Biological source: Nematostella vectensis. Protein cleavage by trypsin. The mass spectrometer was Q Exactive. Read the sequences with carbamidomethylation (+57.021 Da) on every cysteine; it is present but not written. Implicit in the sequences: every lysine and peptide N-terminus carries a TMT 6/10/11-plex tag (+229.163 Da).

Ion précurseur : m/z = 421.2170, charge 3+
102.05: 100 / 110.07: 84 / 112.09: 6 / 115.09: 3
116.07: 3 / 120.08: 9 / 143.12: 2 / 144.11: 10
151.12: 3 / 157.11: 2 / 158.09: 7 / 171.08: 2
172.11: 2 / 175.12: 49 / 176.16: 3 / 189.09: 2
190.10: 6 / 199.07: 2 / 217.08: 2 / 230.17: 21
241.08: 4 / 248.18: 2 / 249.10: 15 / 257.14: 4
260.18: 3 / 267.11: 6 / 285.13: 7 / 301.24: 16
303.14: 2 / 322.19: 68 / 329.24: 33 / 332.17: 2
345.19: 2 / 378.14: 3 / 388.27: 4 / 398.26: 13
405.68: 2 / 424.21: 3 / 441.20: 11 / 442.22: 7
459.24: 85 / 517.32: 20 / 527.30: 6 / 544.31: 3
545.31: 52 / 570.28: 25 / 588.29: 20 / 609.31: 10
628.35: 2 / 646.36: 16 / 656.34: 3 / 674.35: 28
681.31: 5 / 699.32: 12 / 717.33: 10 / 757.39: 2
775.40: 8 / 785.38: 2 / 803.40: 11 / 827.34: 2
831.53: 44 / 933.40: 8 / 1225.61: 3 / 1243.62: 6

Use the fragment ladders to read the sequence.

Precursor: m/z 421.2170; charge: 3+; neutral mass: 1260.629 Da.

Reading the y ions from the C-terminus, with water plus a proton (19.018) as the start:
y1 175.12: +156.10 = R
y2 322.19: +147.07 = F
y3 459.24: +137.05 = H
y4 588.29: +129.05 = E
y5 717.33: +129.04 = E
y7 933.40: +216.07 = possibly D + T, or E + S
From the final y ion to the full peptide (MH+): 328.24 = V with the terminal +229.16

Reading from the N-terminal end, the b series starts at a proton (1.007):
b1 329.24: +328.23 = V with the terminal +229.16
b3 545.31: +216.07 = possibly D + T, or E + S
b4 674.35: +129.04 = E
b5 803.40: +129.05 = E
Last b -> MH+ - H2O (whole peptide): 440.23 = a stretch that the mass alone does not identify

So far the sequence reads V[gap 216.07]EEHFR, with masses in place of the unread parts.

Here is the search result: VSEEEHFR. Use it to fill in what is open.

Gap 216.07 -> SE (216.075)
Calculated mass 1260.630 Da; observed 1260.629 Da.

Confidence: almost certain, 99%
Peaks accounted for:
102.05 immonium E
459.24 y3
110.07 immonium H
322.19 y2
545.31 b3
175.12 y1
329.24 b1
674.35 b4
570.28 y4-H2O
230.17 intact tag
517.32 a3
588.29 y4
646.36 a4
301.24 a1
249.10 int(EH-H2O)
398.26 b2-H2O
699.32 y5-H2O
803.40 b5
717.33 y5
120.08 immonium F
933.40 y7
775.40 a5
285.13 int(HF)
442.22 y3-NH3
158.09 y1-NH3
267.11 int(EH)
112.09 immonium R-NH3
527.30 b3-H2O
388.27 a2
257.14 int(HF-CO)
656.34 b4-H2O
189.09 int(SE-CO)
199.07 int(SE-H2O)
217.08 int(SE)
157.11 y1-H2O
785.38 b5-H2O